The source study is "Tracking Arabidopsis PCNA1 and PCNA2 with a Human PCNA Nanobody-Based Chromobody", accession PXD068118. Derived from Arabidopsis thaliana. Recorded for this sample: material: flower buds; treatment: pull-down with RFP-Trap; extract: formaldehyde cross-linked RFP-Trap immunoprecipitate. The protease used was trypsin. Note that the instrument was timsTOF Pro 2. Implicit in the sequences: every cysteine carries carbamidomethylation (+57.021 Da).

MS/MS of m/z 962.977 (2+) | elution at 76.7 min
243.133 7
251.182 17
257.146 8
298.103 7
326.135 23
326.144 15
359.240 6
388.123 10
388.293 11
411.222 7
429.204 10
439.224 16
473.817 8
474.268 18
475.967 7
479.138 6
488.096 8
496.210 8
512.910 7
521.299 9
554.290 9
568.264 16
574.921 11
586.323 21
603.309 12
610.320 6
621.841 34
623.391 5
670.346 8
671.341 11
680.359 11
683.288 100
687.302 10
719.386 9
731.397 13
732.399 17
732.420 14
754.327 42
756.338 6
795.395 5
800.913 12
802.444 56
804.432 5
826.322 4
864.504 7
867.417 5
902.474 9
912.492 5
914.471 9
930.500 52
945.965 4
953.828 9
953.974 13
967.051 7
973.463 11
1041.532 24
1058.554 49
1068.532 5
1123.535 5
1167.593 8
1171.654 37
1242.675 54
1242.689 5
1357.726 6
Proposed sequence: LN[Ammonia-loss]DLEDALQQAKEDLAR (leaning)
Observed mass: 1923.939 Da
Assigned peaks:
mz,ion
683.288,b6
802.444,y7
1242.675,y11
930.500,y8
1058.554,y9
754.327,b7
1171.654,y10
621.841,y11++
1041.532,y9-NH3
326.135,b3
586.323,y10++
474.268,y4
439.224,b4
568.264,b5
731.397,y6
953.974,parent-H2O++
603.309,y5
670.346,y12-H2O++
411.222,a4
243.133,int(LE)
1357.726,y12
359.240,y3
867.417,b8
912.492,y8-H2O
1123.535,b10